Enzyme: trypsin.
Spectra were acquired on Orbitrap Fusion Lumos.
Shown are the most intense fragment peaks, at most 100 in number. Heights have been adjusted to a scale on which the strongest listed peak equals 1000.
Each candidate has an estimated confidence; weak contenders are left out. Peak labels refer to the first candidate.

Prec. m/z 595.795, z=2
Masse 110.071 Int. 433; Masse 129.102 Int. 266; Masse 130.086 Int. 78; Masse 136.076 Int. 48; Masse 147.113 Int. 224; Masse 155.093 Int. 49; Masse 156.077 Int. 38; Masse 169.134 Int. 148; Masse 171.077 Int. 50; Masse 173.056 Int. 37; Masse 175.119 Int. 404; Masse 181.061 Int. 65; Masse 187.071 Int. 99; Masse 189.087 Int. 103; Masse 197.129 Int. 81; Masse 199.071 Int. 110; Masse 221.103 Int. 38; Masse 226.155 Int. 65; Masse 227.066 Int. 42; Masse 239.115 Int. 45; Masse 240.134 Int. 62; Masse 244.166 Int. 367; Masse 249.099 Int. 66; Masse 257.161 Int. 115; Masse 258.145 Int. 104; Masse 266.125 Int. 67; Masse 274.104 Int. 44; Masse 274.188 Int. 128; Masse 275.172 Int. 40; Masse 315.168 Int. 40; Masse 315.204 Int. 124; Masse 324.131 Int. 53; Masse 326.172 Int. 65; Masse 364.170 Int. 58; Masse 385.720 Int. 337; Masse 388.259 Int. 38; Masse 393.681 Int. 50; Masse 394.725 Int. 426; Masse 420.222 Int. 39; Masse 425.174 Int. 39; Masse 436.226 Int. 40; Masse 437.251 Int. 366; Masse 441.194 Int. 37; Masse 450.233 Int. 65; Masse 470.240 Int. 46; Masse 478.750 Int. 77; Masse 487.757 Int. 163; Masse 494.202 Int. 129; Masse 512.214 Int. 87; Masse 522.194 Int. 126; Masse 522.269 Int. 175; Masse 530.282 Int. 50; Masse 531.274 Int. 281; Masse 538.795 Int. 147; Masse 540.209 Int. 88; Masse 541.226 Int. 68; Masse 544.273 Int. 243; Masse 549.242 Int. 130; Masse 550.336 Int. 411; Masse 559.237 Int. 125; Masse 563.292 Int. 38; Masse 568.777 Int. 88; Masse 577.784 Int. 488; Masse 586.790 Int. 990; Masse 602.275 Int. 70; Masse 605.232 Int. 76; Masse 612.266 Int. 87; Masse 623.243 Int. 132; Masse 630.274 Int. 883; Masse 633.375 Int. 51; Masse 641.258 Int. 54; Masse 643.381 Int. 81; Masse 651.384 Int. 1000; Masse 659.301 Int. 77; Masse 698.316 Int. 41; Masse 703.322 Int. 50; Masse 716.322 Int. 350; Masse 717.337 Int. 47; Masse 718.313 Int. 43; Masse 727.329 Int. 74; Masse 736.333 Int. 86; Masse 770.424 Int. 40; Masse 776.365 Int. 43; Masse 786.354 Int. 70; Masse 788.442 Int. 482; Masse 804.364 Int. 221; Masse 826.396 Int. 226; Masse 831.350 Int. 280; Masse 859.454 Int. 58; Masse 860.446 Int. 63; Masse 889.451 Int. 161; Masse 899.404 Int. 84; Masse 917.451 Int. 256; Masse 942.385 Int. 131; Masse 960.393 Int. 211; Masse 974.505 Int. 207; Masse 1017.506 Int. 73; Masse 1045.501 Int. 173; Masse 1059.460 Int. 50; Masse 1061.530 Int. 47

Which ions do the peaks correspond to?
{"110.071": "imm(H)", "136.076": "imm(Y)", "175.119": "y1", "187.071": "int GE", "189.087": "a2", "199.071": "b2-H2O", "221.103": "int HT-H2O", "239.115": "int HT", "257.161": "y2-NH3", "274.104": "b3", "274.188": "y2", "324.131": "int GEH", "385.720": "y6-H2O^2", "394.725": "y6^2", "420.222": "y3-NH3", "437.251": "y3", "478.750": "y8-H2O^2", "487.757": "y8^2", "512.214": "a5", "522.194": "b5-H2O", "522.269": "y9-H2O^2", "531.274": "y9^2", "540.209": "b5", "550.336": "y4", "586.790": "parent-H2O^2", "623.243": "b6-H2O", "633.375": "y5-H2O", "641.258": "b6", "651.384": "y5", "736.333": "b7-H2O", "788.442": "y6", "974.505": "y8", "1061.530": "y9"}

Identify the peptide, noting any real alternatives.
ESGEHTIYVR (confidence 99%)